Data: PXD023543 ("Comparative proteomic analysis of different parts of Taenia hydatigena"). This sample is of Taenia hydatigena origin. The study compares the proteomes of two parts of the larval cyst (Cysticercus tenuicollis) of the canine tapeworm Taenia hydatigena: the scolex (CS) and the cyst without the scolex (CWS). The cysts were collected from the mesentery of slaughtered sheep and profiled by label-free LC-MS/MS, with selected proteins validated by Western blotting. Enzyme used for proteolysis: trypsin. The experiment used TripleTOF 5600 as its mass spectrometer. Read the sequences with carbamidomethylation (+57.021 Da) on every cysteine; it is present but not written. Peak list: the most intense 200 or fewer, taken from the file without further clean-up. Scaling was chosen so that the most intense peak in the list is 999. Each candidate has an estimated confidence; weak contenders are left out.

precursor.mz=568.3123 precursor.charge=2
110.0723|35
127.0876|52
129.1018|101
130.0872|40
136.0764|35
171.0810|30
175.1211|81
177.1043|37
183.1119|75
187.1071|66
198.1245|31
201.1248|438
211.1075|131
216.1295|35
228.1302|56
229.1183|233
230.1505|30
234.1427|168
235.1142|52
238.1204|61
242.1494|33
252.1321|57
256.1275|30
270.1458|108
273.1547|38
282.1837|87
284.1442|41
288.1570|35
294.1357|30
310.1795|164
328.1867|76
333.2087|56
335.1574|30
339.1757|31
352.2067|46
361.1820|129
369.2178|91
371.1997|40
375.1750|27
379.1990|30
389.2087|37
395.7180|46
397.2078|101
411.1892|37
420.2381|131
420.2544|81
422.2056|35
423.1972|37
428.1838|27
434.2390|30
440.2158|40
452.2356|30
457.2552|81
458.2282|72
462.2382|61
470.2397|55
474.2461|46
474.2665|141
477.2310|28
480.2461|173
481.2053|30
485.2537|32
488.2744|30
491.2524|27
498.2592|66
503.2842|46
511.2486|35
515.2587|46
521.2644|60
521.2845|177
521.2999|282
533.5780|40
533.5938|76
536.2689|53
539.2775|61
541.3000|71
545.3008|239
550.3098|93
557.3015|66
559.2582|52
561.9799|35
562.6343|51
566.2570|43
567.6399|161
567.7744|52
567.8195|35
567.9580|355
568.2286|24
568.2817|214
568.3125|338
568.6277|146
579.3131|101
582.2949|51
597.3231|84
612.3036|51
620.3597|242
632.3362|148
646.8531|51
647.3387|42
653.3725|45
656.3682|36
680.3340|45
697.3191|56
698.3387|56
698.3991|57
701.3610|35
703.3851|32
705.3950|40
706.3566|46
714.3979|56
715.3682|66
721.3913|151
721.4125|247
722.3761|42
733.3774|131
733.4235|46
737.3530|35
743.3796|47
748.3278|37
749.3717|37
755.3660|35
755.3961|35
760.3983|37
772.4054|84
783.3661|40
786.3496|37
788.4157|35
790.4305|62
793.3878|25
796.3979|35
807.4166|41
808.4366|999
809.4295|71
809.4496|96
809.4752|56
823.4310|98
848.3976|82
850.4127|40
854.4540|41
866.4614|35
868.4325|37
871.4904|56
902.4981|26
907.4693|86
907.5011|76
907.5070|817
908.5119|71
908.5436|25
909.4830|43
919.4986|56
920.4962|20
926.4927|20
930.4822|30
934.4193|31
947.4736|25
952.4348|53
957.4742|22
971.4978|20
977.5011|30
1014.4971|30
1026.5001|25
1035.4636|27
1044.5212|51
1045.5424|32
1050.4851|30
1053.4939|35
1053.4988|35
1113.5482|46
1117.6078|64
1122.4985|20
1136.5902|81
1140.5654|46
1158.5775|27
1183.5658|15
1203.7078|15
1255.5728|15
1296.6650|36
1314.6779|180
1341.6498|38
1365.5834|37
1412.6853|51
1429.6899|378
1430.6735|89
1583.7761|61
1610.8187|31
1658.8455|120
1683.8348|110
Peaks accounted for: 234.1427 [y2 +SK] | 333.2087 [y3 +V] | 420.2381 [y4 +S] | 521.2999 [y5 +T] | 620.3597 [y6 +V] | 721.4125 [y7 +T] | 808.4366 [y8 +S] | 907.5070 [y9 +V] | 229.1183 [b2 +EV] | 328.1867 [b3 +V] | 902.4981 [b9] | 129.1018 [y1-H2O] | 130.0872 [y1-NH3] | 216.1295 [y2-H2O] | 503.2842 [y5-H2O] | 703.3851 [y7-H2O] | 352.2067 [y7-H2O(2+)] | 790.4305 [y8-H2O] | 395.7180 [y8-H2O(2+)] | 211.1075 [b2-H2O] | 310.1795 [b3-H2O] | 397.2078 [b4-H2O] | 498.2592 [b5-H2O] | 597.3231 [b6-H2O] | 971.4978 [b10-H2O] | 201.1248 [a2] | 568.3125 [prec(2+)] | 187.1071 [int(VS)] | 270.1458 [int(VST-H2O)] | 288.1570 [int(VST)] | 908.5119 [y9 isotope]
Candidates:
  EVVSTVTSVSK | very high
Modifications: none | Molecular formula: C48H86N12O19 | Observed mass: 1134.610 Da | Order not shown by the fragments: E1-V2, S10-K11